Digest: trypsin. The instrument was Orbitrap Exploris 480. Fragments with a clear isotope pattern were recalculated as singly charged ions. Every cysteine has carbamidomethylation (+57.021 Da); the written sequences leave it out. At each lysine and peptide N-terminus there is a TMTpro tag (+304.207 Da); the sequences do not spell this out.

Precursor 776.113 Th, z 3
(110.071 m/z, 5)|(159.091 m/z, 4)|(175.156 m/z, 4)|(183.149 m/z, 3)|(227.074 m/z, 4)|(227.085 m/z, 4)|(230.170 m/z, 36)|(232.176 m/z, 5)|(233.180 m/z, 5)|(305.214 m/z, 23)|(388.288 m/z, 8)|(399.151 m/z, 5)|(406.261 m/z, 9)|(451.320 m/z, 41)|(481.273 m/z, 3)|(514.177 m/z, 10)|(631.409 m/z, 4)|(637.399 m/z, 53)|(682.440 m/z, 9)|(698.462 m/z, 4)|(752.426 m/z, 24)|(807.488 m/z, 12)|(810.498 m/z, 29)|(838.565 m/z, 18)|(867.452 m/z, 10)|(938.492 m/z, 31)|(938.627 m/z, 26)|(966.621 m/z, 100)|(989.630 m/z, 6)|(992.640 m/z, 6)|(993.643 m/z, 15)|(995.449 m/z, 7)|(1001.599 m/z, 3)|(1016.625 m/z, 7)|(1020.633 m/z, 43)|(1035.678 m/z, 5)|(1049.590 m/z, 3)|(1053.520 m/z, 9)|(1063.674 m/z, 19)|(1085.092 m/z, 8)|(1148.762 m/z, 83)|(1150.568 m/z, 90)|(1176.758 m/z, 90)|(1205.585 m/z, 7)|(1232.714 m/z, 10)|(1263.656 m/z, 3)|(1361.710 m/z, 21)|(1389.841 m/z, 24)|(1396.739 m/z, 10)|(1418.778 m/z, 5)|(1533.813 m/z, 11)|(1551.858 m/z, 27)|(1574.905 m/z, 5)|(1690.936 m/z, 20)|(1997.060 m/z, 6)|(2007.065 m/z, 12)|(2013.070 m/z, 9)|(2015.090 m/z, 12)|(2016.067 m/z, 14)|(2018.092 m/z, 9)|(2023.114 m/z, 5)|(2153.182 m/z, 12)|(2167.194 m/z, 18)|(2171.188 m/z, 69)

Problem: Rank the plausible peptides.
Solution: TKQPLPDADDWK
Match confidence: 99%

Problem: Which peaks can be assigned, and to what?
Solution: 451.320 [y1], 637.399 [y2], 752.426 [y3], 867.452 [y4], 938.492 [y5], 1053.520 [y6], 1150.568 [y7], 1263.656 [y8], 406.261 [b1], 838.565 [b2], 966.621 [b3], 1063.674 [b4], 1176.758 [b5], 1574.905 [b9], 938.627 [a3], 1035.678 [a4], 1148.762 [a5], 399.151 [internal PDAD], 514.177 [internal PDADD], 159.091 [immonium W], 305.214 [intact tag]

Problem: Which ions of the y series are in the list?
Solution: y1, y2, y3, y4, y5, y6, y7 and y8.